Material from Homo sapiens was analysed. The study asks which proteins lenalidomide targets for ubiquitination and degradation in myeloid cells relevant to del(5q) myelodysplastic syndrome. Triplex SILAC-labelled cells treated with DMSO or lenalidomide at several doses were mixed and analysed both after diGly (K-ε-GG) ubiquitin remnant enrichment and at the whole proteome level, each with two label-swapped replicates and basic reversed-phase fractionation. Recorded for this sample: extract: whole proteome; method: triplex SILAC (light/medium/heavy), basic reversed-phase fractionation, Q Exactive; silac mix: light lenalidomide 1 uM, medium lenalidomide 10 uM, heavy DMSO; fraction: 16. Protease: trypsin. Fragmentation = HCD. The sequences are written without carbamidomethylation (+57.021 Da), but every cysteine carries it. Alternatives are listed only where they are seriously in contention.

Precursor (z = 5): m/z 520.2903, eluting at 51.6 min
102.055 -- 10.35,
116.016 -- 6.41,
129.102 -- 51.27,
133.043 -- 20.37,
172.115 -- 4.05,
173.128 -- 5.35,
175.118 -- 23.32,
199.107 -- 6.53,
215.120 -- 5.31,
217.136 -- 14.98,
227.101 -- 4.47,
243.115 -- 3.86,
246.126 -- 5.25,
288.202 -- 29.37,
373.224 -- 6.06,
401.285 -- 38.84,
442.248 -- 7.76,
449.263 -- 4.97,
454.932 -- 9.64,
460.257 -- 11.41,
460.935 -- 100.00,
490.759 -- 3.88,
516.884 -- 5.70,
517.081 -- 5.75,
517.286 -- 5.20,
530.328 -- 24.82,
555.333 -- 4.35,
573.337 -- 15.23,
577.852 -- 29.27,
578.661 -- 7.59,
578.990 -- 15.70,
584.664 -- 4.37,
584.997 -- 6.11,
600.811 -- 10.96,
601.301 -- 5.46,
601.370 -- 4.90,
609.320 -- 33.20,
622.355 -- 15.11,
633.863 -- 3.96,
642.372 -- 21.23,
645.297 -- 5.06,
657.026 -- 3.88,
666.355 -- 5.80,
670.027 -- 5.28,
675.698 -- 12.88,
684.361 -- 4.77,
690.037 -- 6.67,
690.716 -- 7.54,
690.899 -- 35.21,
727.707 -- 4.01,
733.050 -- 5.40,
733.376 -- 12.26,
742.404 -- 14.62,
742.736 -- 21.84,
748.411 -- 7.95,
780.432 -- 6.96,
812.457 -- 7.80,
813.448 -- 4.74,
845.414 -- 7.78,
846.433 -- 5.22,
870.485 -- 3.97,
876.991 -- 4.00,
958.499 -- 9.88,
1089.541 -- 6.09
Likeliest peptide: KMISLCLQKDPEKRPTAAELLR
Confidence: 99%
Modified residues: only the fixed ones
Chemical formula: C112H197N33O33S2
Precursor mass error: -1.6 ppm
Intensity explained: 73%
Backbone bonds with an ion: 15 of 21
Organism: Homo sapiens
Precursor neutral mass: 2596.415 Da
Order not shown by the fragments: K1-I3, K13-A17
Ions assigned:
102.055,imm(E)
133.043,imm(C(cam))
175.118,y1+
199.107,internal-PT
227.101,internal-PE
243.115,b2-NH3+
288.202,y2+
373.224,b3+
401.285,y3+
442.248,b4-H2O+
460.257,b4+
460.935,y12+++
516.884,prec-NH3^5
517.081,prec-NH3^5 isotope
517.286,prec-NH3^5 2nd isotope
530.328,y4+
555.333,b5-H2O+
573.337,b5+
577.852,y10++
584.664,y15+++
584.997,y15+++ isotope
600.811,b10-NH3++
601.370,y5+
609.320,b10++
622.355,y16+++
633.863,y11-NH3++
642.372,y11++
666.355,b17+++
675.698,y17+++
690.037,b18+++
690.899,y12++
733.050,b19+++
733.376,b6+
742.404,y19+++
742.736,y19+++ isotope
748.411,y13++
812.457,y14++